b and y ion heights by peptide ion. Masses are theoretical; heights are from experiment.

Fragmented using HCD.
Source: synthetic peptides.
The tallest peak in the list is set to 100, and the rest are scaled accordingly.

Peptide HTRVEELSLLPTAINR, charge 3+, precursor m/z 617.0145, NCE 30
175.119 4 y1
336.195 30 y6++
376.688 2 b6++
392.737 3 y7++
402.246 1 y3
433.230 5 b7++
473.283 5 y4
476.746 34 b8++
533.288 24 b9++
574.331 9 y5
589.830 8 b10++
671.383 100 y6
752.369 3 b6
784.468 10 y7
856.489 3 y15++
865.453 4 b7
897.552 3 y8
952.485 12 b8
984.584 1 y9
1065.569 18 b9
1178.653 10 b10

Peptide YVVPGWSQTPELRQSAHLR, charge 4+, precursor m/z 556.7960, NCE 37
175.119 63 y1
263.139 79 b2
402.895 7 y10+++
425.262 8 y3
490.791 40 y8++
583.331 7 y5
603.839 100 y10++
621.659 20 y16+++
646.327 7 b17+++
654.363 40 y11++
702.361 8 b6
718.392 40 y12++
761.908 52 y13++
854.948 32 y14++
883.458 86 y15++
931.985 7 y16++

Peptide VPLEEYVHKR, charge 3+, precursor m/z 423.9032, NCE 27
175.119 11 y1
197.128 8 b2
220.640 8 y3++
303.214 11 y2
351.706 8 y5++
416.227 11 y6++
440.273 22 y3
480.749 47 y7++
537.291 89 y8++
539.341 11 y4
585.817 100 y9++
702.405 11 y5
731.361 3 b6
831.447 17 y6
960.490 19 y7
1073.574 6 y8

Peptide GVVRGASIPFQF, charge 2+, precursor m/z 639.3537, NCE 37
166.086 13 y1
294.145 15 y2
412.267 8 b4
419.251 2 b9++
441.213 3 y3
469.288 1 b5
538.266 9 y4
540.325 4 b6
627.357 50 b7
740.441 100 b8
837.494 2 b9
984.562 23 b10
1112.621 2 b11

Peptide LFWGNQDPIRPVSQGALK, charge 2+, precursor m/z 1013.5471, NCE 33
147.113 20 y1
260.197 22 y2
261.160 15 b2
331.234 8 y3
388.255 17 y4
447.239 6 b3
504.261 10 b4
516.314 3 y5
583.356 16 y11++
603.346 16 y6
618.303 5 b5
704.899 3 y13++
746.362 4 b6
761.920 4 y14++
790.431 13 y15++
799.467 18 y8
848.434 3 b15++
861.389 8 b7
883.471 37 y16++
955.568 13 y9
957.005 12 y17++
1068.652 3 y10
1165.705 100 y11
1227.627 17 b10
1280.732 18 y12
1408.791 6 y13
1423.748 8 b12
1510.780 4 b13
1522.834 7 y14
1579.855 21 y15
1638.839 6 b14
1695.860 3 b15
1765.934 7 y16
1766.897 10 b16

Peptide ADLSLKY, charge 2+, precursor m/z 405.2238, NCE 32
182.081 24 y1
187.071 43 b2
300.155 4 b3
310.176 100 y2
312.192 3 y5++
387.187 3 b4
423.260 18 y3
510.292 52 y4
623.376 24 y5
738.403 15 y6

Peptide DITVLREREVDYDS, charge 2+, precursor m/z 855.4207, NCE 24
221.077 2 y2
229.118 2 b2
330.166 4 b3
492.285 1 b8++
556.807 8 b9++
606.341 7 b10++
663.854 100 b11++
741.365 2 y12++
745.386 7 b12++
797.907 46 y13++
802.899 100 b13++
827.462 4 b7
883.379 5 y7
1012.422 2 y8